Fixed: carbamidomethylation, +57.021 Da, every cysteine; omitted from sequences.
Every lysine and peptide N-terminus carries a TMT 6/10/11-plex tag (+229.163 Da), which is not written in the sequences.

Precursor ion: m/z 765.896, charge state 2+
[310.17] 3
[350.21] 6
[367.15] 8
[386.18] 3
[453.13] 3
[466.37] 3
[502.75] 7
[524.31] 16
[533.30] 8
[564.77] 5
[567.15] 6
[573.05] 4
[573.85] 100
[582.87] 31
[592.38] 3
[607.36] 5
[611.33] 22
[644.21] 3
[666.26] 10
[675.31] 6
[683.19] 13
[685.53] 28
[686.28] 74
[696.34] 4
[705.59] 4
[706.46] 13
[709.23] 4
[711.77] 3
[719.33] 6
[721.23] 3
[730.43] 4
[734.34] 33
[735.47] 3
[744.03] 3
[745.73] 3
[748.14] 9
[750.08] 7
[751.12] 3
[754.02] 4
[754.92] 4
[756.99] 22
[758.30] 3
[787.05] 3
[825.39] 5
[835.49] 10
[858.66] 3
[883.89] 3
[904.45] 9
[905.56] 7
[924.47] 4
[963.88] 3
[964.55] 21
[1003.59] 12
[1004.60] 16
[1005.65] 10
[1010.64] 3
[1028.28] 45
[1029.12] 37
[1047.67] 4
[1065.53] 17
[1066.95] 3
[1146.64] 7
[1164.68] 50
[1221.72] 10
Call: TYIVEETVGQY (0.99)
Modifications: only the fixed ones
Explained intensity: 24%
Backbone bonds with an ion: 7 of 10
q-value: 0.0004
Organism: Rattus norvegicus
Specificity: one end was not made by the enzyme
Order taken from the database: T1-I3, Q10-Y11
Marked peaks:
* 310.17 = y2+
* 367.15 = y3+
* 696.34 = y6+
* 825.39 = y7+
* 924.47 = y8+
* 607.36 = b3+
* 706.46 = b4+
* 835.49 = b5+
* 964.55 = b6+
* 1065.53 = b7+
* 1164.68 = b8+
* 1221.72 = b9+
* 350.21 = y3-NH3+
* 1047.67 = b7-H2O+
* 1146.64 = b8-H2O+
* 756.99 = p-H2O++

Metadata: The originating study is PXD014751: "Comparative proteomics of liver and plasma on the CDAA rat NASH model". Sample source (organism): Rattus norvegicus. Sample details: strain: Han Wistar (RjHan:WI); time: 12 weeks on diet; diet: CDAA and CSAA animals mixed in one TMT plex. The proteins underwent trypsin digestion. Spectra were acquired by CID fragmentation; the instrument was Orbitrap Fusion Lumos. Expect fragment mass errors of up to 0.5 m/z.